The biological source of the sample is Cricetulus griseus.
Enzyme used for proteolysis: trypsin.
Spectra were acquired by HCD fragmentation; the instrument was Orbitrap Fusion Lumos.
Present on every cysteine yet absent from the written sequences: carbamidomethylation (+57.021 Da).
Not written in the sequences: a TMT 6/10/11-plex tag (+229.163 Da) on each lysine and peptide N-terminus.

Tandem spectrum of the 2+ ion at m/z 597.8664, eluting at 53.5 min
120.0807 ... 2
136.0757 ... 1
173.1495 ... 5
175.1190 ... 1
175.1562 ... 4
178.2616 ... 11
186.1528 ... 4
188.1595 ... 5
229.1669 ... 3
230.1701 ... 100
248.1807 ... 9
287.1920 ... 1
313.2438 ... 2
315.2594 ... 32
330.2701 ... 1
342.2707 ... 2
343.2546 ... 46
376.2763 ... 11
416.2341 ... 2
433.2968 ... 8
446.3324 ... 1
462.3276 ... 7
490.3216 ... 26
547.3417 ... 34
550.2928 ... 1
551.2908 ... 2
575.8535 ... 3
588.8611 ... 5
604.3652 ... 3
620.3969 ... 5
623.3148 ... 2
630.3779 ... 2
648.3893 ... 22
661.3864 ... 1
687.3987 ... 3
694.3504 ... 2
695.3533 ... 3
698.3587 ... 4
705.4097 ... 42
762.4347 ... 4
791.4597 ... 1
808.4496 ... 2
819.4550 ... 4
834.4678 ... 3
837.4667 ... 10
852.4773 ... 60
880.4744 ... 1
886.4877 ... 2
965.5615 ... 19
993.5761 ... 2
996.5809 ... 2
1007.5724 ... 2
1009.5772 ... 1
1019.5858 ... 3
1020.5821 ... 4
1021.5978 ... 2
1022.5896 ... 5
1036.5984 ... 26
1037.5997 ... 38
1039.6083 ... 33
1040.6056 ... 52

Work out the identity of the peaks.
230.1701: tag ion
852.4773: y7
343.2546: b1
705.4097: b5
547.3417: b3
315.2594: a1
490.3216: b2
648.3893: b4
376.2763: y1
433.2968: y2
462.3276: a2
620.3969: a4
588.8611: precursor-H2O^2
762.4347: b6
819.4550: b7
834.4678: y7-H2O
687.3987: b5-H2O
120.0807: imm. F
630.3779: b4-H2O
791.4597: a7

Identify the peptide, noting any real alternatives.
LFGTGGGK [very high, 99%]

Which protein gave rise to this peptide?
Charged multivesicular body protein 4B (Chmp4b, A0A3L7HDT3), residues 7 to 14.

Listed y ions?
y1, y2 and y7.

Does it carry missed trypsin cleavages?
None present.